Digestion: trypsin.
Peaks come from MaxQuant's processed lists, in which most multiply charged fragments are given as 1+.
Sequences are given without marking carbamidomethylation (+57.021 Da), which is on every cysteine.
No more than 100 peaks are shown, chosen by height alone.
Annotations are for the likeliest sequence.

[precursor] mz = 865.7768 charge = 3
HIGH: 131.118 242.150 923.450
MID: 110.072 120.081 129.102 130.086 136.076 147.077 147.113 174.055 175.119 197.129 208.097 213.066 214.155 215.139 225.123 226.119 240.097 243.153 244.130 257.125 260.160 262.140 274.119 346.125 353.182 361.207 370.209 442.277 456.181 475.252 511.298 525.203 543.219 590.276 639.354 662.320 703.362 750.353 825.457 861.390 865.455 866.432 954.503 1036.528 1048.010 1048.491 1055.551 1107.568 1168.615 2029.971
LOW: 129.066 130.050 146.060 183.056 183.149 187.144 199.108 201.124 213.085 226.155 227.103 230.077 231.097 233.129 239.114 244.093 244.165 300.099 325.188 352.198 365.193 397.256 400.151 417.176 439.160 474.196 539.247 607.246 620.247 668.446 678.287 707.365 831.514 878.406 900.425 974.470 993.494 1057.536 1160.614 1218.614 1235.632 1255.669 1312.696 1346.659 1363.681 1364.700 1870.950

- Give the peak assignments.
  242.15 = b2; 923.45 = y8; 370.21 = b3; 136.08 = imm. Y; 225.12 = b2-NH3; 262.14 = y2; 147.11 = y1; 590.28 = y5; 110.07 = imm. H; 1036.53 = y9; 475.25 = y4; 1048.49 = y19-NH3++; 129.10 = y1-H2O; 214.16 = a2; 703.36 = y6; 353.18 = b3-NH3; 1107.57 = y10; 130.09 = y1-NH3; 1048.01 = y19-H2O++; 257.13 = QQ internal; 243.15 = b2 isotope; 361.21 = y3; 244.13 = y2-H2O; 244.09 = QD internal; 1346.66 = y12-NH3; 1363.68 = y12; 365.19 = NHL internal; 1235.63 = y11; 230.08 = DN internal; 352.20 = b3-H2O; 1218.61 = y11-NH3

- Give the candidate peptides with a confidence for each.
  LQQIQDAANHLQQAIGYIDNVDK
Confidence: confident

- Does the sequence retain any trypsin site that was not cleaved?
  No site was missed.

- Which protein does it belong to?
  Protein rogdi isoform X1 (LOC118267105, A0A2H1WZK2, Spodoptera frugiperda), residues 106 to 128; the same sequence is also encoded elsewhere (other genes: 1).

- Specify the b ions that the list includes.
  b2 and b3.